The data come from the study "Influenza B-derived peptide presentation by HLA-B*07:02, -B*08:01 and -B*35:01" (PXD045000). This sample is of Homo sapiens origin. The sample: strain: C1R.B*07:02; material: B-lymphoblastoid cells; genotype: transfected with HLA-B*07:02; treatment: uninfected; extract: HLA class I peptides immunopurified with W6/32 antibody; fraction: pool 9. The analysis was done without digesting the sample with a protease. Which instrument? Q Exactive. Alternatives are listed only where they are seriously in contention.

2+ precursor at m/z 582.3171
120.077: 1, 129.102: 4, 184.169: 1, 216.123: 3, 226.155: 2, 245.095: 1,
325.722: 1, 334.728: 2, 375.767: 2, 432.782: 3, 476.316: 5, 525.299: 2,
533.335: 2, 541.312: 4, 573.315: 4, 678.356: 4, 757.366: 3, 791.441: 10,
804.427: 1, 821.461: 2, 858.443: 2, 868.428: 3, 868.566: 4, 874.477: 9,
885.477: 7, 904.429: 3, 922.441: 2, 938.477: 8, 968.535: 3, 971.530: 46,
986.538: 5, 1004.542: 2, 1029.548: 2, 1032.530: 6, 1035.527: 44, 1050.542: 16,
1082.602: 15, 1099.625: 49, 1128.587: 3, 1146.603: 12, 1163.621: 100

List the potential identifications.
KPM[Oxidation]LQRDFI
Estimated probability: 0.90
Other possibilities: KPM[Oxidation]LRAFGDI (0.05)
More than one sequence is compatible with the scan.

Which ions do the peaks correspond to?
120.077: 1 none, 129.102: 4 none, 184.169: 1 none, 216.123: 3 none, 226.155: 2 b2, 245.095: 1 none,
325.722: 1 none, 334.728: 2 none, 375.767: 2 none, 432.782: 3 none, 476.316: 5 none, 525.299: 2 none,
533.335: 2 none, 541.312: 4 none, 573.315: 4 prec-H2O++, 678.356: 4 y5, 757.366: 3 int. PM[Oxidation]LQRD, 791.441: 10 y6,
804.427: 1 none, 821.461: 2 b7-CH4SO, 858.443: 2 none, 868.428: 3 b7-NH3, 868.566: 4 none, 874.477: 9 y7-CH4SO,
885.477: 7 none, 904.429: 3 none, 922.441: 2 none, 938.477: 8 y7, 968.535: 3 b8-CH4SO, 971.530: 46 y8-CH4SO,
986.538: 5 none, 1004.542: 2 none, 1029.548: 2 none, 1032.530: 6 b8, 1035.527: 44 y8, 1050.542: 16 none,
1082.602: 15 none, 1099.625: 49 none, 1128.587: 3 none, 1146.603: 12 none, 1163.621: 100 prec